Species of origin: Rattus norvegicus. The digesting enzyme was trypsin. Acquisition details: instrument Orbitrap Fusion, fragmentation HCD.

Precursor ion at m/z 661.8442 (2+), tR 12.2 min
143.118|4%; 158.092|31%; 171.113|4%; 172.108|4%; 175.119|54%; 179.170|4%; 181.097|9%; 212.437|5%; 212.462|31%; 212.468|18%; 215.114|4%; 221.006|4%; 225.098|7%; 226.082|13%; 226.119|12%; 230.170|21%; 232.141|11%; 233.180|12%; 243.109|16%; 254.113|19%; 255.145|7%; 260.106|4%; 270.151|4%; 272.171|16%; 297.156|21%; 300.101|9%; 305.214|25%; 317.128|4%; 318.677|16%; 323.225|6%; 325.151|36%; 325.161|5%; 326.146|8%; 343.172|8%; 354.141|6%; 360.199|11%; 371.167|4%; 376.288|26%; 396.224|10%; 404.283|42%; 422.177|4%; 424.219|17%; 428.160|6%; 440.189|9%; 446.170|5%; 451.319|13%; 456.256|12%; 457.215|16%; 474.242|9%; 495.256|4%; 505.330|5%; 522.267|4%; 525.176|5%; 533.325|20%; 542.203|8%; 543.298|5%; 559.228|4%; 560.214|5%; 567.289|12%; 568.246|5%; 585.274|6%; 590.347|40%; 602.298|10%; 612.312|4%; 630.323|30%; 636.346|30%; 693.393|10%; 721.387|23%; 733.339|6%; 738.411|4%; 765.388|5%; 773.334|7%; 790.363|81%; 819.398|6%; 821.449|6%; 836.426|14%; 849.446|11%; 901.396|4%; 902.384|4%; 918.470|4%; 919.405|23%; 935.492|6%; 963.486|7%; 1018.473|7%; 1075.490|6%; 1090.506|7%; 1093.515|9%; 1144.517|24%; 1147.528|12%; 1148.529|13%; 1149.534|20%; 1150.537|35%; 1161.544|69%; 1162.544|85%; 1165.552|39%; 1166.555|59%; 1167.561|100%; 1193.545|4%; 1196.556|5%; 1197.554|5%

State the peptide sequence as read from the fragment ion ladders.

Precursor m/z 661.8442, charge 2+, neutral mass 1321.674 Da.

For the y series, read from the C-terminus and start from water plus a proton (19.018):
y1 175.119: +156.101 = R
y2 232.141: +57.022 = G
y3 360.199: +128.058 = Q
y4 474.242: +114.043 = N
y5 602.298: +128.056 = Q
y6 733.339: +131.041 = M
y7 790.363: +57.024 = G
y8 919.405: +129.042 = E
Intact peptide (MH+) less the final y ion: 403.28 = V with the terminal +304.21

Series: b; read from: N-terminus; start: a proton (1.007):
b1 404.283: +403.276 = V with the terminal +304.21
b2 533.325: +129.042 = E
b3 590.347: +57.022 = G
b4 721.387: +131.040 = M
b5 849.446: +128.059 = Q
b6 963.486: +114.040 = N
From the final b ion to the full peptide (MH+, water subtracted): 341.18 = an unassigned stretch

The assignment is (+304.21)-VEGMQNQGR, and calculation gives its mass as 1321.673 Da.

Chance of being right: 99%
Ions assigned:
  158.092 y1-17
  175.119 y1
  215.114 y2-17
  232.141 y2
  305.214 intact tag
  317.128 int(GMQ)
  343.172 y3-17
  360.199 y3
  371.167 int(QNQ)
  376.288 a1
  404.283 b1
  446.170 int(EGMQ)
  457.215 y4-17
  474.242 y4
  505.330 a2
  533.325 b2
  585.274 y5-17
  590.347 b3
  602.298 y5
  693.393 a4
  721.387 b4
  733.339 y6
  773.334 y7-17
  790.363 y7
  821.449 a5
  849.446 b5
  901.396 y8-18
  902.384 y8-17
  919.405 y8
  935.492 a6
  963.486 b6